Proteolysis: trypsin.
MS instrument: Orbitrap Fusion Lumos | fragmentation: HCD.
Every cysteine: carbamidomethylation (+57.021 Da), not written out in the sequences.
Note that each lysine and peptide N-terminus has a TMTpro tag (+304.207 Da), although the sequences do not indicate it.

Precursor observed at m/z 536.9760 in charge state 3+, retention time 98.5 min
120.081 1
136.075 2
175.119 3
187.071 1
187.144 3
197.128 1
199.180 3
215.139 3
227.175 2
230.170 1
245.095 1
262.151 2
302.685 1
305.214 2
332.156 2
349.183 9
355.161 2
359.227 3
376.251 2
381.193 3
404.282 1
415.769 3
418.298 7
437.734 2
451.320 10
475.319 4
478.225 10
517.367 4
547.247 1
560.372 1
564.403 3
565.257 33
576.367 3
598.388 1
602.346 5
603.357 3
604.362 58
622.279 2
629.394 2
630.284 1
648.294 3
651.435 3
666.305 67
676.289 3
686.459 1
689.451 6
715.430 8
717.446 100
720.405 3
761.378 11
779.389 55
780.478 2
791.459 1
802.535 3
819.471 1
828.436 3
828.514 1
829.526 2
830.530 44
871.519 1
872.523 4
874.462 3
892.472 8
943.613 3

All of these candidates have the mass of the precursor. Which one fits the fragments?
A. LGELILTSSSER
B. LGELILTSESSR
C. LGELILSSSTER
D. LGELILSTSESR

Result: B, LGELILTSESSR.

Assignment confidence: 0.99
Matched peaks:
175.119 y(1)
262.151 y(2)
349.183 y(3)
478.225 y(4)
565.257 y(5)
666.305 y(6)
779.389 y(7)
892.472 y(8)
418.298 b(1)
475.319 b(2)
604.362 b(3)
717.446 b(4)
830.530 b(5)
943.613 b(6)
332.156 y(3)-NH3
547.247 y(5)-H2O
648.294 y(6)-H2O
761.378 y(7)-H2O
381.193 y(7)-H2O^2
874.462 y(8)-H2O
437.734 y(8)-H2O^2
576.367 a(3)
689.451 a(4)
802.535 a(5)
187.071 int(GE)
187.144 int(LT-CO)
197.128 int(LT-H2O)
199.180 int(LI-CO)
215.139 int(LT)
227.175 int(LI)
305.214 whole tag